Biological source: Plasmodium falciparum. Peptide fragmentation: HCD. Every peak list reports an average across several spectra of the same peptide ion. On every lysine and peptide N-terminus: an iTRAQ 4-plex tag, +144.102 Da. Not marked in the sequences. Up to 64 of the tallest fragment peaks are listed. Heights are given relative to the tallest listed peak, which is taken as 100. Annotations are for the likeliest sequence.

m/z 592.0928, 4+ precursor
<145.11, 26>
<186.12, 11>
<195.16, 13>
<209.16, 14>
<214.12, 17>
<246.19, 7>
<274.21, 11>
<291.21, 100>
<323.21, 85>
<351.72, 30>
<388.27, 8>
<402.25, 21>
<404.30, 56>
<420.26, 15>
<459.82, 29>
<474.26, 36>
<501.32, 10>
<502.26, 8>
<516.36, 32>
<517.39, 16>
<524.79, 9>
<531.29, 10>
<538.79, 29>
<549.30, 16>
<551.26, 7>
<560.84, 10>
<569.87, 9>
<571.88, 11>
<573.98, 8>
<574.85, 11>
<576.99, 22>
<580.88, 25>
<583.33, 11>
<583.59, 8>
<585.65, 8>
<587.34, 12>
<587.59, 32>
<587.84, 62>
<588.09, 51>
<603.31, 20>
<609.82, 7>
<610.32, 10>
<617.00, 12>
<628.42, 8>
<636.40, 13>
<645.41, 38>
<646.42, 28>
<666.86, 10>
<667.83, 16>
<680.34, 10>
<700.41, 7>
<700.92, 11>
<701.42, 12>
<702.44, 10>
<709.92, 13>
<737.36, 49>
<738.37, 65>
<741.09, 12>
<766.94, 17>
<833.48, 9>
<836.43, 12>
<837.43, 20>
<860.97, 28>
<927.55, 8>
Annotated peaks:
291.21	y1
404.30	y2
517.39	y3
646.42	y4
459.82	y5 2+
516.36	y6 2+
580.88	y7 2+
709.92	y9 2+
766.94	y10 2+
860.97	y12 2+
209.16	b1 2+
323.21	b3 2+
702.44	b4
351.72	b4 2+
833.48	b5
474.26	b6 2+
538.79	b7 2+
603.31	b8 2+
667.83	b9 2+
573.98	b11 3+
617.00	b12 3+
628.42	y4-H2O
571.88	y7-H2O 2+
636.40	y8-H2O 2+
700.92	y9-H2O 2+
587.59	prec-H2O 4+
587.84	prec-NH3 4+
402.25	int KE
145.11	intact tag
588.09	prec-NH3 4+ isotope
701.42	y9-H2O 2+ isotope
Interpretation: KLDGMNEEEIKEIIK - almost certain, 99%
Mods: only the fixed ones
Molecular formula: C93[13C]12H181N23[15N]4O31S
Intensity explained: 64%
Bond coverage: 13 of 14
Order taken from the database: L2-D3